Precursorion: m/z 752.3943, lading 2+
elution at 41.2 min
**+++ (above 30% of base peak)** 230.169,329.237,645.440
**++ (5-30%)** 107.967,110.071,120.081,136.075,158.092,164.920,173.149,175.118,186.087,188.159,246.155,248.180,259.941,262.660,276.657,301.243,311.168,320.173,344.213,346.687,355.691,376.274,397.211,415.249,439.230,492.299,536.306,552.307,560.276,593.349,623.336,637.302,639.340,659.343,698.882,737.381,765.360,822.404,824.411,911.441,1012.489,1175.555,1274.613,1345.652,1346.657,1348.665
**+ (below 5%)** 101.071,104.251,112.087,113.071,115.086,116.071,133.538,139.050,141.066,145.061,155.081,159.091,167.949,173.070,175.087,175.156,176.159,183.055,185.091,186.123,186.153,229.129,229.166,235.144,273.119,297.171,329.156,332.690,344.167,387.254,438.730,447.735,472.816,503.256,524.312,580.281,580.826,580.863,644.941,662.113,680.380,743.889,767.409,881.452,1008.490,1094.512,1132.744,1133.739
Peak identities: {"136.08": "Y immonium", "230.17": "cleaved tag", "301.24": "a(1)", "329.24": "b(1)", "376.27": "y(1)", "492.30": "b(2)", "536.31": "y(2)", "593.35": "b(3)", "623.34": "y(3)", "680.38": "b(4)", "737.38": "y(4)", "743.89": "p-NH3++", "767.41": "b(5)", "824.41": "y(5)", "881.45": "b(6)", "911.44": "y(6)", "1012.49": "y(7)", "1175.56": "y(8)"}
Hits:
1) (+229.16)-VYTSSNSC(+57.02)K(+229.16) (confident, 99%)
PTMs: a TMT 6/10/11-plex tag on the N-terminus, carbamidomethylation on C8 and a TMT 6/10/11-plex tag on K9; Explained intensity: 34%; Cleavages seen: 8 of 8; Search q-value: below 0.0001; Measured neutral mass: 1502.774 Da; Order taken from the database: none

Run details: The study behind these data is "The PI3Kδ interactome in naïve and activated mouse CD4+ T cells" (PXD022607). Species of origin: Mus musculus. Affinity purification of biotin-tagged PI3K p110δ from primary mouse CD4+ T cells, compared with control purifications from BirA-only mice, identifies the p110δ interactome. Purifications from unstimulated and TCR-stimulated cells were compared, and the interactome of naïve CD4+ T cells was compared with that of IL-2-expanded T cell blasts. Three independent experiments were TMT10plex-labelled and pooled. Sample conditions: material: CD4+ T cell blasts; extract: streptavidin affinity purification; mixed: p110δ-AviTag vs control pull-down, unstimulated vs TCR-stimulated. Proteins were subjected to digestion with trypsin. The fragmentation method was HCD, and the measurements were made on Q Exactive Plus.